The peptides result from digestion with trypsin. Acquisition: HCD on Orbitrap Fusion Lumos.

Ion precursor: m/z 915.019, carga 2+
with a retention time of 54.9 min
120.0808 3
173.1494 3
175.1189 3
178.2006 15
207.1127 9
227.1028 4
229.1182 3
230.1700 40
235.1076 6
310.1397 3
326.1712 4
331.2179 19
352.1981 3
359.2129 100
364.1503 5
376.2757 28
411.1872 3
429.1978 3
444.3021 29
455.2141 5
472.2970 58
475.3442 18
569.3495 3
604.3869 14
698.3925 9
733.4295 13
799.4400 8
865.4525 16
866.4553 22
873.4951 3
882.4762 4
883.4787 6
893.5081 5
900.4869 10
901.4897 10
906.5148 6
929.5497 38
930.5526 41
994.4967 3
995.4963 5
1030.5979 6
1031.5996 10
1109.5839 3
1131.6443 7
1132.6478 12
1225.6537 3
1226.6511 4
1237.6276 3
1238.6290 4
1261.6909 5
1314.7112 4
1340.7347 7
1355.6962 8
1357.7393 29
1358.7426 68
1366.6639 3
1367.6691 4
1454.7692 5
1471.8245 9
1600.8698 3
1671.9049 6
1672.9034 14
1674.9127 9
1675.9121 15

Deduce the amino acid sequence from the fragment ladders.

Converting the precursor at m/z 915.019 (2+) to neutral mass gives 1828.023 Da.

The y ions, taken from the C-terminus, build up from water plus a proton (19.018):
y1 376.2757: +357.2579 = K(+229.16)
y2 475.3442: +99.0685 = V
y3 604.3869: +129.0427 = E
y4 733.4295: +129.0426 = E
y6 929.5497: +196.1202 = possibly P + V
y7 1030.5979: +101.0482 = T
y8 1131.6443: +101.0464 = T
y10 1357.7393: +226.0950 = possibly E + P
Subtract the last y ion from the whole peptide (MH+): 471.29 = possibly E + L/I, after taking off the terminal +229.16

b series read N-terminus first; origin at a proton (1.007):
b1 359.2129: +358.2056 = E with the terminal +229.16
b2 472.2970: +113.0841 = L/I
b3 569.3495: +97.0525 = P
b4 698.3925: +129.0430 = E
b5 799.4400: +101.0475 = T
b6 900.4869: +101.0469 = T
b? 1225.6537: +325.1668 = residues not identified by this step
The last b ion falls 585.37 short of MH+ minus water, which corresponds to residues not identified by this step

Combined: (+229.16)-ELPETT[196.1202 Da]EEVK(+229.16). These steps give only the mass of each gap. Read L as L or I.

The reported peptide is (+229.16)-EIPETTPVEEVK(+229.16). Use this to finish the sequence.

196.1202: PV, 196.121 by calculation
Calculated mass 1828.024 Da; observed 1828.023 Da.

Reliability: 0.99
Peaks accounted for: 359.2129 [b1], 472.2970 [b2], 930.5526 [y6 isotope], 230.1700 [cleaved tag], 929.5497 [y6], 444.3021 [a2], 1357.7393 [y10], 376.2757 [y1], 331.2179 [a1], 475.3442 [y2], 604.3869 [y3], 733.4295 [y4], 901.4897 [b6 isotope], 900.4869 [b6], 698.3925 [b4], 799.4400 [b5], 1131.6443 [y8], 1030.5979 [y7], 455.2141 [int PVEE], 882.4762 [b6-H2O], 227.1028 [int PE], 326.1712 [int PVE], 1226.6511 [b9 isotope], 569.3495 [b3], 1225.6537 [b9], 429.1978 [int PETT], 229.1182 [int VE]